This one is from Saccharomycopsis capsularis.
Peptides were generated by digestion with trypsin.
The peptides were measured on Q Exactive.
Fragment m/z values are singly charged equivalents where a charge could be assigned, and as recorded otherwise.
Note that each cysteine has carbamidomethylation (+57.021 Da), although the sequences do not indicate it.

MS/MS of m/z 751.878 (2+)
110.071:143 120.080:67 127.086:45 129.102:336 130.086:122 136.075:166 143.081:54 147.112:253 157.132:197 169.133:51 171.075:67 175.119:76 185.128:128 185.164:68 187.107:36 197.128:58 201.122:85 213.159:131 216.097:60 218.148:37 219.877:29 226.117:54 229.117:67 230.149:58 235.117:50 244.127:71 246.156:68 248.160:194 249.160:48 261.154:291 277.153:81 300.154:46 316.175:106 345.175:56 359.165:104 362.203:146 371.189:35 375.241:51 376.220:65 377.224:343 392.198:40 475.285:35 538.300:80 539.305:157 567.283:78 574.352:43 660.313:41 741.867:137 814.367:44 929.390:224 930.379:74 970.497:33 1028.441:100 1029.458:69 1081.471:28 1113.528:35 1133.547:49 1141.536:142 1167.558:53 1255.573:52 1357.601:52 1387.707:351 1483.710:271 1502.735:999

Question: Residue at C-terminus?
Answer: Lysine, K.

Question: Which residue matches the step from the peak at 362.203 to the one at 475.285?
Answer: Between the peaks lies a gap of 113.082, matching leucine or isoleucine (L/I), for which the residue mass is 113.084.

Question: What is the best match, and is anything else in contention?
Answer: DSRPQTEDVLNTK [near certain]

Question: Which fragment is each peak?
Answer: 1502.735 -> parent, 1387.707 -> y12, 129.102 -> y1-H2O, 147.112 -> y1, 929.390 -> b8, 248.160 -> y2, 362.203 -> y3, 1141.536 -> b10, 130.086 -> y1-NH3, 359.165 -> b3, 230.149 -> y2-H2O, 345.175 -> y3-NH3, 1255.573 -> b11, 814.367 -> b7, 574.352 -> y5, 475.285 -> y4

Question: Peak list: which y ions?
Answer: y1, y2, y3, y4, y5 and y12.

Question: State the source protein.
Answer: ATP-dependent RNA helicase DHH1 (DASC09_008860, A0AAV5QFQ7, Saccharomycopsis crataegensis), residues 16 to 28.

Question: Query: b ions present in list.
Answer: b3, b7, b8, b10 and b11.